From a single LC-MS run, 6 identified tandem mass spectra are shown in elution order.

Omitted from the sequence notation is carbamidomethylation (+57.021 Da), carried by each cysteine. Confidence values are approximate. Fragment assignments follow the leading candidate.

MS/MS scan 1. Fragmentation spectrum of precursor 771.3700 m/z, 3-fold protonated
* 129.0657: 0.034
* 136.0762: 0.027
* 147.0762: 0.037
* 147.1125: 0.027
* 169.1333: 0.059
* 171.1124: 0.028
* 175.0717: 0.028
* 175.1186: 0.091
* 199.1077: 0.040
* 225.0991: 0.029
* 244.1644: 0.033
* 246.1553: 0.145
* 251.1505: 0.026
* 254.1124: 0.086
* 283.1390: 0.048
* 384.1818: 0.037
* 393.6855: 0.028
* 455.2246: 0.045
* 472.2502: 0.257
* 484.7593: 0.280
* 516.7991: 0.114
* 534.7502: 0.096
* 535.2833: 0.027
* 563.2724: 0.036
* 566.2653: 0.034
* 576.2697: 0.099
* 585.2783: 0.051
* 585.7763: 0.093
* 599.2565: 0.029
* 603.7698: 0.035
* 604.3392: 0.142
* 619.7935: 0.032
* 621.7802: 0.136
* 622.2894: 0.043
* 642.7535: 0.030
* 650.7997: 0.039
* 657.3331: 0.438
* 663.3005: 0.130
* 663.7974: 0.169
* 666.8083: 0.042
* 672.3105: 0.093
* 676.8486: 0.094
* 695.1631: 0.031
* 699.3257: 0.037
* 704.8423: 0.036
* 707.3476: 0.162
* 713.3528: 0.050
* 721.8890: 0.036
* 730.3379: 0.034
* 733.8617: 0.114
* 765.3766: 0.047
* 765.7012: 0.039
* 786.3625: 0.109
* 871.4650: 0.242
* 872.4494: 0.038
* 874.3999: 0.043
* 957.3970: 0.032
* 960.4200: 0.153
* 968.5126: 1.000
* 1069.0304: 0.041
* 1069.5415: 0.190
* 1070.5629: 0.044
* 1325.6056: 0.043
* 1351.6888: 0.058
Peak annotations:
  175.1186 y1 +R
  246.1553 y2 +A
  472.2502 y4 +PE
  657.3331 y6 +GQ
  871.4650 y8 +TL
  968.5126 y9 +P
  484.7593 y9++
  535.2833 y10++ +T
  1351.6888 y13 +PGQ
  1069.0304 y20++
  175.0717 b2 +SS
  960.4200 b9
  621.7802 b12++ +PGQ
  672.3105 b13++ +T
  455.2246 y4-NH3
  254.1124 b3-H2O
  1325.6056 b13-H2O
  663.3005 b13-H2O++
  663.7974 b13-NH3++
  147.0762 a2
  765.3766 precursor-NH3+++
  171.1124 internal LG
  199.1077 internal TP
  225.0991 internal HS
  283.1390 internal PGQ
  699.3257 internal PVNNHH
  1069.5415 y20++ 13C
Best candidate: SSPVNNHHSPGQTPTLGQPEAR as its M+1 isotope
ID confidence: fairly high
Competing matches: nothing close

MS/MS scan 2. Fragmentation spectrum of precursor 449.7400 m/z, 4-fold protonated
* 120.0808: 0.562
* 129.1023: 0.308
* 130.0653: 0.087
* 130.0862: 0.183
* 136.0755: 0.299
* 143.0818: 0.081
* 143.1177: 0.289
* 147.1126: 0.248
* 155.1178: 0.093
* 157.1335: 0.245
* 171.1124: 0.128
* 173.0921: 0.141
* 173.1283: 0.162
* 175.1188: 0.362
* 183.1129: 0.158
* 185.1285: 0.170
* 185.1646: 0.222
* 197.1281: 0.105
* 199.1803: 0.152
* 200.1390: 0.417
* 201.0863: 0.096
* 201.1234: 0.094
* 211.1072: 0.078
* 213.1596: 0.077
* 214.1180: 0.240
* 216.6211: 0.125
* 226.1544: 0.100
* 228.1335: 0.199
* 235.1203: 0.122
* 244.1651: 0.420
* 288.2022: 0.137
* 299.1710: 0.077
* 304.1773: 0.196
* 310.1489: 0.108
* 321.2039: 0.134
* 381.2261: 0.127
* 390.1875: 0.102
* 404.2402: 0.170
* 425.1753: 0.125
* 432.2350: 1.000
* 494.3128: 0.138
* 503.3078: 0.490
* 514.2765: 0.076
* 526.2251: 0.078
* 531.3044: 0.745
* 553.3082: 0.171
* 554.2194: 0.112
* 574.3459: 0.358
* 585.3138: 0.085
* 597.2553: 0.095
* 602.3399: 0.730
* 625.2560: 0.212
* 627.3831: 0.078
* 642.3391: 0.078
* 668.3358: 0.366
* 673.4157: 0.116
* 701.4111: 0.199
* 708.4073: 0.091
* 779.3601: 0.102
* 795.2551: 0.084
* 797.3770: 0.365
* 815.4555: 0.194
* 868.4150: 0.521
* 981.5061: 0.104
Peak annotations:
  147.1126 y1 +K
  244.1651 y2 +P
  381.2261 y3 +H
  553.3082 y5 +TA
  668.3358 y6 +D
  797.3770 y7 +E
  868.4150 y8 +A
  981.5061 y9 +L
  304.1773 b2 +RF
  432.2350 b3 +Q
  216.6211 b3++
  531.3044 b4 +V
  602.3399 b5 +A
  701.4111 b6 +V
  815.4555 b7 +N
  129.1023 y1-H2O
  130.0862 y1-NH3
  226.1544 y2-H2O
  779.3601 y7-H2O
  390.1875 y7-H2O++
  514.2765 b4-NH3
  585.3138 b5-NH3
  404.2402 a3
  503.3078 a4
  574.3459 a5
  673.4157 a6
  143.1177 internal VA-CO
  157.1335 internal LA-CO
  171.1124 internal VA
  173.0921 internal TA
  185.1285 internal LA
  200.1390 internal QV-CO
  201.0863 internal AE
  214.1180 internal VN
  228.1335 internal QV
  235.1203 internal HP
  299.1710 internal QVA
  310.1489 internal TAH
  425.1753 internal DTAH
  120.0808 immonium F
Best candidate: RFQVAVNLAEDTAHPK
ID confidence: high
Competing matches: nothing close

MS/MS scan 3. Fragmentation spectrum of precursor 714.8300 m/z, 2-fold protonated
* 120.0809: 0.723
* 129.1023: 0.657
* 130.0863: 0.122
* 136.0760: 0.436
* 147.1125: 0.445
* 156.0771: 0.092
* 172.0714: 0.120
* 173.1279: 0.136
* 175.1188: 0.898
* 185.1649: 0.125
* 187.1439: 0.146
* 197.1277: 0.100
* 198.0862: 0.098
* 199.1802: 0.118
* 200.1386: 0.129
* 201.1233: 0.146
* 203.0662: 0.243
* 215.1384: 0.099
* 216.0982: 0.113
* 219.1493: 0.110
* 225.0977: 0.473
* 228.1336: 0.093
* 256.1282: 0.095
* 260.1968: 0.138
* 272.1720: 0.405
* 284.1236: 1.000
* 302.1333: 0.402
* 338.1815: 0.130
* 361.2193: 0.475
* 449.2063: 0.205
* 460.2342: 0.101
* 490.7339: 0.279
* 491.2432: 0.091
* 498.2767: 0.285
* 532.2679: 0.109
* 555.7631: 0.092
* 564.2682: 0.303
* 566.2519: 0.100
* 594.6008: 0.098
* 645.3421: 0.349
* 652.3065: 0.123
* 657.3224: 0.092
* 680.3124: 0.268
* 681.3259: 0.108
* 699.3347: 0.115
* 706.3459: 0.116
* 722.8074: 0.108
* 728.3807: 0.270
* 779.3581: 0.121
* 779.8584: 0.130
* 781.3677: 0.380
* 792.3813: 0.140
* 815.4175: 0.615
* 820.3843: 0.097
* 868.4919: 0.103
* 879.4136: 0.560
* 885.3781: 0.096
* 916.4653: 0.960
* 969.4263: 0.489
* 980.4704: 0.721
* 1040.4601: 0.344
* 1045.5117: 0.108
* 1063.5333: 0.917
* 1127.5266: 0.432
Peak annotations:
  175.1188 y1 +R
  361.2193 y3 +SV
  498.2767 y4 +H
  645.3421 y5 +F
  792.3813 y6 +M(ox)
  879.4136 y7 +S
  980.4704 y8 +T
  490.7339 y8++
  1127.5266 y9 +F
  564.2682 y9++
  657.3224 y11++ +SV
  203.0662 b2 +DS
  302.1333 b3 +V
  449.2063 b4 +F
  728.3807 y6-CH4SO
  815.4175 y7-CH4SO
  916.4653 y8-CH4SO
  1063.5333 y9-CH4SO
  532.2679 y9-CH4SO++
  284.1236 b3-H2O
  225.0977 internal HS
  120.0809 immonium F
Best candidate: DSVFTSM(ox)FHSVR
ID confidence: high
Competing matches: nothing close

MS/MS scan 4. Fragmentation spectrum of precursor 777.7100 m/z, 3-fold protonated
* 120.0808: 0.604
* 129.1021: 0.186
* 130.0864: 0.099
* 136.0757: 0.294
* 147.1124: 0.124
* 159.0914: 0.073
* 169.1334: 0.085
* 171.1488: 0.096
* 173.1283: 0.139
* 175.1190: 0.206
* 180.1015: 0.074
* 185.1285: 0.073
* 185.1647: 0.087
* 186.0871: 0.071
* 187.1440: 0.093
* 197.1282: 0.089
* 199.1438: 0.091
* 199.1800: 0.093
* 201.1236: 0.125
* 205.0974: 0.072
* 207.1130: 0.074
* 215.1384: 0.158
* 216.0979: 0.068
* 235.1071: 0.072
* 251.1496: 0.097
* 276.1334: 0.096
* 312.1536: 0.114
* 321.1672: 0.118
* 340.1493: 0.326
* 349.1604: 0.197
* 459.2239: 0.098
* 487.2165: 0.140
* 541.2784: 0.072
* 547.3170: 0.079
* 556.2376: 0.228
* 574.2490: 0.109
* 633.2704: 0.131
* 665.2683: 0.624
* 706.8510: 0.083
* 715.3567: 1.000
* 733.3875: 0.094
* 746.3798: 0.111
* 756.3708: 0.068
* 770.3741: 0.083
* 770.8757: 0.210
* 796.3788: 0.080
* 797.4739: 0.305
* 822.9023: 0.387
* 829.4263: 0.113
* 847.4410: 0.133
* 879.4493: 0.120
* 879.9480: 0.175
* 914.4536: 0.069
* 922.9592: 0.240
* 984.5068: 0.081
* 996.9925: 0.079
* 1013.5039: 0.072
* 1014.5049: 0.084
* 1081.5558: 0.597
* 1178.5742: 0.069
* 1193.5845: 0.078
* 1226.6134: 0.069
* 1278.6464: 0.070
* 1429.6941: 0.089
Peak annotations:
  175.1190 y1 +R
  547.3170 y5
  733.3875 y6 +W
  847.4410 y7 +N
  984.5068 y8 +H
  1081.5558 y9 +P
  541.2784 y9++
  1429.6941 y13
  715.3567 y13++
  822.9023 y15++ +SQ
  879.4493 y16++ +L
  922.9592 y17++ +S
  340.1493 b3 +(pyro)-QEV
  487.2165 b4 +F
  574.2490 b5 +S
  829.4263 y7-H2O
  706.8510 y13-NH3++
  770.3741 y14-H2O++
  770.8757 y14-NH3++
  914.4536 y17-NH3++
  556.2376 b5-H2O
  312.1536 a3
  459.2239 a4
  173.1283 internal SL-CO
  185.1285 internal AI
  201.1236 internal SL
  207.1130 internal FS-CO
  216.0979 internal SQ
  235.1071 internal FS
  349.1604 internal PHN
  120.0808 immonium F
  159.0914 immonium W
  879.9480 y16++ 13C
Best candidate: (pyro)-QEVFSLSQPGGHPHNWTAISR
ID confidence: high
Competing matches: nothing close

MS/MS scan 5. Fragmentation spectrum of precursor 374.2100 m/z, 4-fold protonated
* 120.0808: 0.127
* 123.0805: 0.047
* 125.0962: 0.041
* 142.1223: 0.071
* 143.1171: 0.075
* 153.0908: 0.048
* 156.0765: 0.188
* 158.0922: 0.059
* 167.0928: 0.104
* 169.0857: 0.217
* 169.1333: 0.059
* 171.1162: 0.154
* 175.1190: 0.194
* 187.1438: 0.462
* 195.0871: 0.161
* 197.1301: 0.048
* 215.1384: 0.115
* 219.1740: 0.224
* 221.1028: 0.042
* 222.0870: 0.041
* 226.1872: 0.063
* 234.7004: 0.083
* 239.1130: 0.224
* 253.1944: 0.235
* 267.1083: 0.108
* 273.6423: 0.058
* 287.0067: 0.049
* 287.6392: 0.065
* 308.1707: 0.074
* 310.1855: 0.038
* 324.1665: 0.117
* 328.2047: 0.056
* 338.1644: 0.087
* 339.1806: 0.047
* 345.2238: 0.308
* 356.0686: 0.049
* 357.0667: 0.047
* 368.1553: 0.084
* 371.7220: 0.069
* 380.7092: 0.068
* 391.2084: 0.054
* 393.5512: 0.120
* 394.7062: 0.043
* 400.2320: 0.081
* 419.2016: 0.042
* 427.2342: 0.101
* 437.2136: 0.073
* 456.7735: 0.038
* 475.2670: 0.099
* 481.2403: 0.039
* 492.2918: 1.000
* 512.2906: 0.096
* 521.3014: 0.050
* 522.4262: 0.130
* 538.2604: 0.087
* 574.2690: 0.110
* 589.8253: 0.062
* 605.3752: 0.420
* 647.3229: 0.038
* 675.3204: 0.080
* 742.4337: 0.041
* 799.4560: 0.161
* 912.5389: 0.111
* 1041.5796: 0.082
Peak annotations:
  175.1190 y1 +R
  345.2238 y3 +GL
  492.2918 y4 +F
  605.3752 y5 +I
  742.4337 y6 +H
  371.7220 y6++
  799.4560 y7 +G
  400.2320 y7++
  912.5389 y8 +I
  456.7735 y8++
  1041.5796 y9 +E
  589.8253 y10++ +H
  393.5512 y10+++
  427.2342 y11+++ +T
  215.1384 b2 +TL
  158.0922 y1-NH3
  475.2670 y4-NH3
  512.2906 y9-H2O++
  197.1301 b2-H2O
  339.1806 b6-H2O++
  187.1438 a2
  167.0928 internal GH-CO
  195.0871 internal GH
  221.1028 internal TH-H2O
  239.1130 internal TH
  267.1083 internal HE
  308.1707 internal IGH
  368.1553 internal THE
  437.2136 internal HEIG
  481.2403 internal LTHE
  120.0808 immonium F
Best candidate: TLTHEIGHIFGLR
ID confidence: high
Competing matches: nothing close

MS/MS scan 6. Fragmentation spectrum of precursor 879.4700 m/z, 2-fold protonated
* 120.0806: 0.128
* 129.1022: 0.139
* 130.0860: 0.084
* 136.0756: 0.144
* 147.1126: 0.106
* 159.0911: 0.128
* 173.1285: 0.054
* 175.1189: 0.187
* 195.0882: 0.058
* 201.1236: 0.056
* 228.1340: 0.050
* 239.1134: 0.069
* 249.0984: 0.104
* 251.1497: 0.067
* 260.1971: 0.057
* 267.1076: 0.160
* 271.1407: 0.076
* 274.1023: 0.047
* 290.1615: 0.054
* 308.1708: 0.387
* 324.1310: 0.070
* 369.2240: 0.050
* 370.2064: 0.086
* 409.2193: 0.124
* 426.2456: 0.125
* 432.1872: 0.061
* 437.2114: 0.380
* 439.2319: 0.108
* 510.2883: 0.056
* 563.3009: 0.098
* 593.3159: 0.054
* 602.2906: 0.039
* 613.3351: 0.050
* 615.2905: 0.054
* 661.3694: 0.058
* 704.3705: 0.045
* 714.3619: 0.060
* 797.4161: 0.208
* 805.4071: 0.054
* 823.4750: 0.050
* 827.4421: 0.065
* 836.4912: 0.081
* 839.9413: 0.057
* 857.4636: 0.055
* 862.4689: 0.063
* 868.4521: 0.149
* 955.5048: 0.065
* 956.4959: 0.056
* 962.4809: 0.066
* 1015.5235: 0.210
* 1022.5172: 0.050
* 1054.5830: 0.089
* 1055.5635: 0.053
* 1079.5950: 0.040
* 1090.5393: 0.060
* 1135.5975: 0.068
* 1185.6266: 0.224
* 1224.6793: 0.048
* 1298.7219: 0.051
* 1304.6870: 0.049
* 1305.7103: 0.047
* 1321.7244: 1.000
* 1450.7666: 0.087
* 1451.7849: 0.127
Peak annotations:
  175.1189 y1 +R
  615.2905 y4 +NYY
  714.3619 y5 +V
  827.4421 y6 +L
  955.5048 y7 +Q
  1054.5830 y8 +V
  1224.6793 y10 +GL
  1321.7244 y11 +P
  661.3694 y11++
  1450.7666 y12 +E
  308.1708 b3 +LGH
  437.2114 b4 +E
  704.3705 b7 +PGL
  1304.6870 y11-NH3
  290.1615 b3-H2O
  409.2193 a4
  195.0882 internal GH
  228.1340 internal VQ
  239.1134 internal HE-CO
  249.0984 internal HE-H2O
  267.1076 internal HE
  324.1310 internal GHE
  136.0756 immonium Y
Best candidate: LGHEPGLVQLVNYYR
ID confidence: high
Competing matches: nothing close
Likely co-fragmented peptide: SADWLGLFAPHHGPPR (2+), giving b3 274.1023, y3 369.2240, y4 426.2456, y7 797.4161, y8 868.4521, y9 1015.5235, y11 1185.6266, y12 1298.7219

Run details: This one is from Homo sapiens. Sample details: run type: fraction series; strain: HEK293; material: cells; dose: 250 µg peptide; fraction: 06. Protease: trypsin. Peptides were fragmented with HCD.